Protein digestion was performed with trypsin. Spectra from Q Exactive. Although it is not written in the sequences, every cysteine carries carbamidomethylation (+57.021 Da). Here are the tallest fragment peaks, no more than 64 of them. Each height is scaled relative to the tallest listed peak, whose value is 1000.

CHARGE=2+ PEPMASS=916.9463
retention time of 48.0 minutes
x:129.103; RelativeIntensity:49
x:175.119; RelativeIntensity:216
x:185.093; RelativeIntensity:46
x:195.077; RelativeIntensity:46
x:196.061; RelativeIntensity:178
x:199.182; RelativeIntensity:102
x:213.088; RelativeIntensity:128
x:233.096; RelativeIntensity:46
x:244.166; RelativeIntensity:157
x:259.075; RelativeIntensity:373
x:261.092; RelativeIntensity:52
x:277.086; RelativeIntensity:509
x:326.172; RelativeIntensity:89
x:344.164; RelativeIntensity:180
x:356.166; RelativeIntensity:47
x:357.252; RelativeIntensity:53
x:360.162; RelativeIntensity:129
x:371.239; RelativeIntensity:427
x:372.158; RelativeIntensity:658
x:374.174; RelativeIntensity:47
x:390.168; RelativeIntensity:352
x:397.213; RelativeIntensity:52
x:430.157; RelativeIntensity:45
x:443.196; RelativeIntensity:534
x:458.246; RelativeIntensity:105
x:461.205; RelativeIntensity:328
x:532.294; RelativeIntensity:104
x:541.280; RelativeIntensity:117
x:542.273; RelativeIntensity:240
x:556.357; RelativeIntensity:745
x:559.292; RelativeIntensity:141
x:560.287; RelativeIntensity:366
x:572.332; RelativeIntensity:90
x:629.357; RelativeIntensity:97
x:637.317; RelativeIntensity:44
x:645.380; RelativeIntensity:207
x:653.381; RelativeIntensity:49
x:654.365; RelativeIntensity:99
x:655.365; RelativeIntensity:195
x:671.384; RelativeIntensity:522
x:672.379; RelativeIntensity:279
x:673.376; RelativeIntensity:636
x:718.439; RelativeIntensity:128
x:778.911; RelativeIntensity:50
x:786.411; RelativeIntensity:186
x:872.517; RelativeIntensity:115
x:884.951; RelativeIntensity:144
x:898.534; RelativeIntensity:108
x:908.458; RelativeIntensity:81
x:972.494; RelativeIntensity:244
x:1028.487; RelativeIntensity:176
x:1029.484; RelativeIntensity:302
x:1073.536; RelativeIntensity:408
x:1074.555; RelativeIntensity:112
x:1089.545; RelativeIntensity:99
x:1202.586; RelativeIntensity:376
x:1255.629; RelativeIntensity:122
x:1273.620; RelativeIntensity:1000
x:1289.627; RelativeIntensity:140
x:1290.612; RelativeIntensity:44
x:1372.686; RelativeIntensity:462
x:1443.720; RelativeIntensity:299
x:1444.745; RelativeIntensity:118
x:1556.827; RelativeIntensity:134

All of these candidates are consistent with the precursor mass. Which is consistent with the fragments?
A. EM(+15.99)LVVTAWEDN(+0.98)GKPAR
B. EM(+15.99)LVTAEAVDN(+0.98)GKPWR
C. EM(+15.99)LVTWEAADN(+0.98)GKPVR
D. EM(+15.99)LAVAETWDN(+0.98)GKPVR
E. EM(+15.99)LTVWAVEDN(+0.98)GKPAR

D; EM(+15.99)LAVAETWDN(+0.98)GKPVR. Matched b and y ions per candidate: 6 for A, 8 for B, 10 for C, 17 for D and 6 for E.

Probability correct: 99%
Peak annotations: y1 = 175.119, y3 = 371.239, y5 = 556.357, y6 = 671.384, y7 = 786.411, y8 = 972.494, y9 = 1073.536, y10 = 1202.586, y11 = 1273.620, y11++ = 637.317, y12 = 1372.686, y13 = 1443.720, y14 = 1556.827, y14++ = 778.911, b2 = 277.086, b3 = 390.168, b4 = 461.205, y6-NH3 = 654.365, y11-H2O = 1255.629, b2-CH4SO = 213.088, b2-H2O = 259.075, b3-CH4SO = 326.172, b3-H2O = 372.158, b4-H2O = 443.196, b5-H2O = 542.273, b9-H2O = 1029.484, p-CH4SO++ = 884.951